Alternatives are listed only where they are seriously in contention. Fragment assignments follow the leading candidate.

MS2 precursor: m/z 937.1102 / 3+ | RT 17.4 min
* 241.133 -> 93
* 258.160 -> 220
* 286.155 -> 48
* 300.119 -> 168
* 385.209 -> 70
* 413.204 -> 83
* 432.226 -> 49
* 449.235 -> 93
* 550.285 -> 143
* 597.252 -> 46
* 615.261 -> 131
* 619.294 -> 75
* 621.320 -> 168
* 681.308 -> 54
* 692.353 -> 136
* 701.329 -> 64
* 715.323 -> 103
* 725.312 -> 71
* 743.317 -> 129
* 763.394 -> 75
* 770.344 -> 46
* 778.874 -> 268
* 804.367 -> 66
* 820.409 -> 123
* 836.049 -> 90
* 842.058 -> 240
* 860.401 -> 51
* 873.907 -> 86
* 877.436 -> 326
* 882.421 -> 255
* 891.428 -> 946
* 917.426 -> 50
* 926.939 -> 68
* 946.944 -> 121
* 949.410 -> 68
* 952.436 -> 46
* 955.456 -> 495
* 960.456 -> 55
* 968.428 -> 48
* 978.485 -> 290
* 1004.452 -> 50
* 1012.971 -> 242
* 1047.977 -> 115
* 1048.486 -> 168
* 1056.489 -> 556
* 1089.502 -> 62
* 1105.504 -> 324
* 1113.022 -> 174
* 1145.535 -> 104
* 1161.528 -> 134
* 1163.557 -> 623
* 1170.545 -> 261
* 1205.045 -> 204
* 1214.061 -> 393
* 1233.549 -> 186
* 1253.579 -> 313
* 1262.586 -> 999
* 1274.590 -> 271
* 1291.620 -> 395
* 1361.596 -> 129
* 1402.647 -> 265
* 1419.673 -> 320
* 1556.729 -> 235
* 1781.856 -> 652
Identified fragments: 449.235 is y4, 550.285 is y5, 621.320 is y6, 692.353 is y7, 763.394 is y8, 820.409 is y9, 877.436 is y10, 978.485 is y11, 1163.557 is y14, 1291.620 is y15, 1419.673 is y16, 1556.729 is y17, 778.874 is y17 2+, 1781.856 is y19, 891.428 is y19 2+, 926.939 is y20 2+, 955.456 is y21 2+, 1012.971 is y22 2+, 1056.489 is y23 2+, 1113.022 is y24 2+, 1170.545 is y25 2+, 1214.061 is y26 2+, 1262.586 is y27 2+, 842.058 is y27 3+, 286.155 is b2, 1253.579 is b12, 860.401 is y10-NH3, 1274.590 is y15-NH3, 1402.647 is y16-NH3, 882.421 is y19-H2O 2+, 946.944 is y21-NH3 2+, 1004.452 is y22-NH3 2+, 1047.977 is y23-NH3 2+, 1161.528 is y25-H2O 2+, 1205.045 is y26-H2O 2+, 258.160 is a2, 300.119 is int. PSD, 413.204 is int. PSDL, 615.261 is int. PSDLSN[Deamidated], 619.294 is int. PQHQQ, 1048.486 is y23-NH3 2+ M+1
Shortlist: {"WVPSDLSN[Deamidated]GAPQHQQGGATGGAAATSNTK": "99%"}
PTMs: deamidation on N8 | Chemical formula: C117H181N37O44 | Monoisotopic mass: 2808.3063 Da | Precursor mass error: +0.9 ppm | Intensity explained: 84% | Backbone bonds with an ion: 21 of 28

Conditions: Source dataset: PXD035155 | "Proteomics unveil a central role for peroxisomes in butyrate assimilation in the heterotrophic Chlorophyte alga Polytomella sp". Sampled organism(s): Polytomella sp. SAG 198.80. Experimental condition: strain: SAG 198.80; material: cells; medium: HBP medium with butyrate (1 gC/L); time: exponential growth phase. Proteolysis was carried out with trypsin. Acquired on Q Exactive HF.